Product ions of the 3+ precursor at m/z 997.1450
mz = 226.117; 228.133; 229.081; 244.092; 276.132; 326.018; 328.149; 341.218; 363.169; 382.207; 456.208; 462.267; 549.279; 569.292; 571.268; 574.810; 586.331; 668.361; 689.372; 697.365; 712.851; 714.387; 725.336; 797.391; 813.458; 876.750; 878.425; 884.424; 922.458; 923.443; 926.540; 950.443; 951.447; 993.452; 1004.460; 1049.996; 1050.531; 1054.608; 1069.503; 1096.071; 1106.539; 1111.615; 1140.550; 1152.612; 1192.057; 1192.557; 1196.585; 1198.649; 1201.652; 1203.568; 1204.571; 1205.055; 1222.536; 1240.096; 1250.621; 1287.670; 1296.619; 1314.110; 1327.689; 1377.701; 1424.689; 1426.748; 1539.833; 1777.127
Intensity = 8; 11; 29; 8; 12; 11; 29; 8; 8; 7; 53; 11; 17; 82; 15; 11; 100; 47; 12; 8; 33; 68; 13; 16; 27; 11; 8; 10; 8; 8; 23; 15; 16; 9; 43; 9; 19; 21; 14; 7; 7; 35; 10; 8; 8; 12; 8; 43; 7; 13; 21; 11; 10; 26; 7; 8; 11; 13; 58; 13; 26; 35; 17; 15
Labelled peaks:
1424.689	y12
712.851	y12^2
993.452	y17^2
1049.996	y18^2 +I
1106.539	y19^2 +I
1192.057	y21^2 +GN
1314.110	y23^2 +PF
276.132	b3 +GAF
363.169	b4 +S
1192.557	y21^2 13C
Plausible peptides: {"GAFSPFGNIIDLSMDPPRNCAFVTYEK": 0.90}
Modified residues: none
Theoretical neutral mass: 2988.4150 Da
Error: -0.6 ppm
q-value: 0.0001
From protein: Negative elongation factor E (NELFE, P18615)
Position in protein: 278-304
Species: Homo sapiens
Neutral mass: 2988.413 Da
Order not shown by the fragments: G1-F3, P5-F6, G7-N8, D11-D15, P16-K27

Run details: The sample under study is from Homo sapiens. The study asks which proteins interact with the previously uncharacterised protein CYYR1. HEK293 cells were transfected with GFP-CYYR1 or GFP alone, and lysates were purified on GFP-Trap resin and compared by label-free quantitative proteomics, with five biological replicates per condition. Conditions of this sample: strain: HEK293; material: cell lysate; extract: GFP-Trap affinity pull-down. Protease for the digest: trypsin. Instrument: Q Exactive HF-X; fragmentation: HCD.